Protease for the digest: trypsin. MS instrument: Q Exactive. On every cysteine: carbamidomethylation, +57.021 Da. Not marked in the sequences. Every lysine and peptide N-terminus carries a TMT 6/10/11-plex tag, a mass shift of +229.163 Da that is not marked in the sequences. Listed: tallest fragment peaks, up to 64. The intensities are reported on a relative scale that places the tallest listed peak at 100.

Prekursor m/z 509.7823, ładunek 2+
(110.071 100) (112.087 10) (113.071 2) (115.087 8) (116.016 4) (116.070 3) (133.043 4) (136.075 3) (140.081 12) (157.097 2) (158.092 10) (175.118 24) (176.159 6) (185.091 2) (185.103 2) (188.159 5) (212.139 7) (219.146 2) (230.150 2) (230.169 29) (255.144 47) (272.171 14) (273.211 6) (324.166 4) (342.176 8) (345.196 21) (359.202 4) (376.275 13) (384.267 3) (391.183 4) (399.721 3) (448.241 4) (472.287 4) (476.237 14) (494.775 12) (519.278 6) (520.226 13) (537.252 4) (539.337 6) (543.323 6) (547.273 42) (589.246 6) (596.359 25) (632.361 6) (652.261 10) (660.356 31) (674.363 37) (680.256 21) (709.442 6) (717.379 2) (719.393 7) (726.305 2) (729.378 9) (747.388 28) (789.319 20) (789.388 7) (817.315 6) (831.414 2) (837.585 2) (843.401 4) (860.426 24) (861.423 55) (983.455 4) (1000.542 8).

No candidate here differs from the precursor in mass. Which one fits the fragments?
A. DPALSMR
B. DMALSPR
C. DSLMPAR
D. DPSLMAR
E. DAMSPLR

The answer is B.

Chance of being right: 99%
Fragment ions: {"175.118": "y(1) +R", "272.171": "y(2) +P", "359.202": "y(3) +S", "472.287": "y(4) +L", "543.323": "y(5) +A", "674.363": "y(6) +M", "345.196": "b(1) +D", "476.237": "b(2) +M", "547.273": "b(3) +A", "660.356": "b(4) +L", "747.388": "b(5) +S", "158.092": "y(1)-17", "255.144": "y(2)-17", "342.176": "y(3)-17", "729.378": "b(5)-18", "448.241": "a(2)", "519.278": "a(3)", "632.361": "a(4)", "719.393": "a(5)", "112.087": "immonium R-17", "230.169": "whole tag"}